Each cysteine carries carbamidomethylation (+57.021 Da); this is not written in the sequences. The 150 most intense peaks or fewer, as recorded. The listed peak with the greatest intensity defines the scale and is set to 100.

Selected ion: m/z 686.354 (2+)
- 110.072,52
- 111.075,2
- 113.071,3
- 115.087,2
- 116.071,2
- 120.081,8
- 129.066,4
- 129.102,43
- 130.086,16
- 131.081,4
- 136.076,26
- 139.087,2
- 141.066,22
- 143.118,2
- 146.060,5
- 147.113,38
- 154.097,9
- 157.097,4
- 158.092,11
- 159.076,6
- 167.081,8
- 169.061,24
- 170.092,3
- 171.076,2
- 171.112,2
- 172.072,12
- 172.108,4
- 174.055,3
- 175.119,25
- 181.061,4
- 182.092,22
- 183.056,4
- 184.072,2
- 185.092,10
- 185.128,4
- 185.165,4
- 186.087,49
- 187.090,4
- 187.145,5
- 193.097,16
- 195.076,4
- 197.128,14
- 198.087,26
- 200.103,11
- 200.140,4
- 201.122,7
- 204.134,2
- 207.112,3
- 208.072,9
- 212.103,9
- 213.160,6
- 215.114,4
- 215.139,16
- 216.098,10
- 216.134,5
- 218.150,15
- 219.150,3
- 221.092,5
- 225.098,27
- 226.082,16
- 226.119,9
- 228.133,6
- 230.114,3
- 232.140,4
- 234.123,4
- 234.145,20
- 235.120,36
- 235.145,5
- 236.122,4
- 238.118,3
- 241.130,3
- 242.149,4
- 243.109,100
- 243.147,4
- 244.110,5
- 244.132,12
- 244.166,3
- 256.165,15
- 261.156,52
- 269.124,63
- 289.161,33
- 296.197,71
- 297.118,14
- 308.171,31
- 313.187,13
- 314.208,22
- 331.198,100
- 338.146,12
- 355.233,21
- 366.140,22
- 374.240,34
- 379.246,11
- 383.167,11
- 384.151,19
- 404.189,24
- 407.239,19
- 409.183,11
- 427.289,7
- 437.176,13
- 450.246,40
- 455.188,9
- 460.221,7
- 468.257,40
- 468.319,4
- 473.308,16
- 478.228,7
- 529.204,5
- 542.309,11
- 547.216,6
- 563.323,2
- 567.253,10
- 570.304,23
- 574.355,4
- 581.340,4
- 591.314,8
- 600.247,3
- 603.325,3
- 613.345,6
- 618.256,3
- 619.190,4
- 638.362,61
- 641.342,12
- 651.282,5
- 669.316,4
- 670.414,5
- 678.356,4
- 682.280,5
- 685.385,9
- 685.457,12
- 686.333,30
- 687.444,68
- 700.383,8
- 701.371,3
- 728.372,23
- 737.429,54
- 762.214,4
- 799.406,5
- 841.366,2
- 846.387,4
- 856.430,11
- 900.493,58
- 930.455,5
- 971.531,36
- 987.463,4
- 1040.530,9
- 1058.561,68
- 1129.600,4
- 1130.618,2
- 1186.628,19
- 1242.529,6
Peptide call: ANGASAYVGIHPSK
Assignment confidence: confident
Next best: n/a
Modified residues: none
Molecular formula: C60H94N18O19
Share of listed intensity explained: 53%
Bonds covered: 12 of 13
Observed mass: 1370.693 Da
Peak labels: 110.07 [H immonium]; 111.08 [H immonium isotope]; 129.07 [internal GA]; 129.10 [y1-H2O]; 130.09 [y1-NH3]; 131.08 [internal AS-CO]; 136.08 [Y immonium]; 141.07 [internal AS-H2O]; 143.12 [internal GI-CO]; 147.11 [y1]; 157.10 [internal VG]; 158.09 [a2]; 159.08 [internal AS]; 167.08 [internal PS-H2O]; 169.06 [b2-NH3]; 171.11 [internal GI]; 172.07 [internal NG]; 185.09 [internal PS]; 186.09 [b2]; 187.09 [b2 isotope]; 198.09 [internal GAS-H2O]; 212.10 [internal ASA-H2O]; 215.11 [a3]; 216.10 [internal GAS]; 216.13 [y2-H2O]; 225.10 [b3-H2O]; 226.08 [b3-NH3]; 230.11 [internal ASA]; 234.15 [y2]; 235.12 [internal HP]; 236.12 [internal HP isotope]; 243.11 [b3]; 244.11 [b3 isotope]; 297.12 [b4-NH3]; 308.17 [internal GIH]; 313.19 [y3-H2O]; 331.20 [y3]; 383.17 [b5-H2O]; 384.15 [b5-NH3]; 407.24 [internal VGIH]; 450.25 [y4-H2O]; 455.19 [b6-NH3]; 468.26 [y4]; 581.34 [y5]; 618.26 [b7-NH3]; 638.36 [y6]; 737.43 [y7]; 900.49 [y8]; 971.53 [y9]; 1058.56 [y10]; 1129.60 [y11]; 1186.63 [y12]

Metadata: The study's record names Spodoptera frugiperda and Trichoplusia ni. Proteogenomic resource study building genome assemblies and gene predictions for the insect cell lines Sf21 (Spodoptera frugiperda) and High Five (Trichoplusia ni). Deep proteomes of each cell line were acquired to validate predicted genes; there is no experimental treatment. Sample details: strain: Sf21; material: cells; extract: tryptic peptides, high pH reversed-phase prefractionated; method: MaxQuant Andromeda peak list, HCD FTMS. Protease used: trypsin. The peak lists were processed by MaxQuant, which moves fragments of known charge to their 1+ m/z.